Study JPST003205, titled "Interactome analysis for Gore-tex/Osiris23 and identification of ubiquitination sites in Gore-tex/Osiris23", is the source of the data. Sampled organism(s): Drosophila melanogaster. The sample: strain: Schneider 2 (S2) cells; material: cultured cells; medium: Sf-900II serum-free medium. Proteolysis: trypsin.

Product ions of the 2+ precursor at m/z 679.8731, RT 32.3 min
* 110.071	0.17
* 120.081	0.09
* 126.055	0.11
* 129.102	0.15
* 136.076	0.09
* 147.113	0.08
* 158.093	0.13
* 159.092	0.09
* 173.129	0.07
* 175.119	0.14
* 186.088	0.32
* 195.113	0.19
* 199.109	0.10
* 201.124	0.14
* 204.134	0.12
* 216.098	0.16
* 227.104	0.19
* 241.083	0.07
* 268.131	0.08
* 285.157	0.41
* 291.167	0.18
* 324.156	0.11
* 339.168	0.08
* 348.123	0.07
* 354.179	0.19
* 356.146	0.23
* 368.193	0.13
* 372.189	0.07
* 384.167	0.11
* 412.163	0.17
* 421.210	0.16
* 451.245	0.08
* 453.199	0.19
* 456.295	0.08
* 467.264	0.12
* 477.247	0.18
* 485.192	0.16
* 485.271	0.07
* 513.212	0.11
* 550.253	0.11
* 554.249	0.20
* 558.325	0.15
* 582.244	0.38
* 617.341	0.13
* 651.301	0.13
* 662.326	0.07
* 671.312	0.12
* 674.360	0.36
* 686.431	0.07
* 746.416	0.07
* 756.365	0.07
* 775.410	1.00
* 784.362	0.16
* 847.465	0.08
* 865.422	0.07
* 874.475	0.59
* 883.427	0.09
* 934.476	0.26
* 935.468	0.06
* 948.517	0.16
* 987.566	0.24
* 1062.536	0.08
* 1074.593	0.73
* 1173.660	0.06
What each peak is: 175.119 = y1 +R | 617.341 = y7 | 674.360 = y8 +G | 775.410 = y9 +T | 874.475 = y10 +V | 987.566 = y11 +L | 1074.593 = y12 +S | 1173.660 = y13 +V | 186.088 = b2 +NA | 285.157 = b3 +V | 372.189 = b4 +S | 485.271 = b5 +L | 268.131 = b3-NH3 | 354.179 = b4-H2O | 467.264 = b5-H2O | 158.093 = a2 | 173.129 = internal SL-CO | 201.124 = internal SL | 216.098 = internal TGG
Proposed peptides: {"NAVSLVTGGASGLGR": "99%"}
Modifications: none
Molecular formula: C56H99N19O20
Monoisotopic mass: 1357.7314 Da
Mass error: +0.2 ppm
Explained intensity: 46%
Cleavages seen: 8 of 14
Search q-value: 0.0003
From protein: 3-hydroxyacyl-CoA dehydrogenase type-2 (scu, O18404)
Neutral mass: 1357.732 Da
Order not shown by the fragments: N1-A2, G9-G14